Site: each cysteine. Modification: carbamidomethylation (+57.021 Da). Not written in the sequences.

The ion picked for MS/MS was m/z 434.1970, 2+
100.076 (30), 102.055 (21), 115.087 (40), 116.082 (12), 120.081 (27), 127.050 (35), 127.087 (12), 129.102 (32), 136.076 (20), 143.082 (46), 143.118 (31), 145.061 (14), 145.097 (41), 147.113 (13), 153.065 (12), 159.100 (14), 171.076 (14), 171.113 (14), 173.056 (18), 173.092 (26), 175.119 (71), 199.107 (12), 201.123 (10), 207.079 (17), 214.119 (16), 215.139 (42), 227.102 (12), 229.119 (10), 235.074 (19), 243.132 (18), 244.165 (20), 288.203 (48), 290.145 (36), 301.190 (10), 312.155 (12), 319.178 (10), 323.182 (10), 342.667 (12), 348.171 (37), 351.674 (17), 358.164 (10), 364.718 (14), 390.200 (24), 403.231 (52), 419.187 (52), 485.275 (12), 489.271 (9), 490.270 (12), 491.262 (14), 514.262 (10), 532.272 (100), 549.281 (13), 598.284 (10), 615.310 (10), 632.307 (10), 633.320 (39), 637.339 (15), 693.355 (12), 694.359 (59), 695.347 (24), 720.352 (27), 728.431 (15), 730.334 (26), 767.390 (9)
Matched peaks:
ion	m/z
y1 +R	175.119
y2 +D	290.145
y3 +E	419.187
y4 +L	532.272
y5 +T	633.320
y6 +S	720.352
b2 +M[Oxidation]S	235.074
y4-18	514.262
y5-18	615.310
y6-18^2+	351.674
b2-64	171.076
a2	207.079
immonium E	102.055
Top candidate: M[Oxidation]STLEDR (confident)
Intensity explained: 29%; Bond coverage: 6 of 6; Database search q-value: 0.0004; Precursor neutral mass: 866.379 Da; Residues the ladder does not order: none

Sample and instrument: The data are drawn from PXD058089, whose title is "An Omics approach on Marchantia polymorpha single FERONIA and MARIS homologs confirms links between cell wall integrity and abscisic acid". The sample comes from Marchantia polymorpha. Experimental condition: run type: fraction series; material: thallus with rhizoids; pooled conditions: Tak-1, Tak-2, Mpfer-1, Mpmri-1; extract: strong cation exchange fractionation; fraction: SCX fraction 5. Enzymatic digestion was performed using trypsin. Tandem mass spectra were obtained on Q Exactive Plus by means of HCD fragmentation.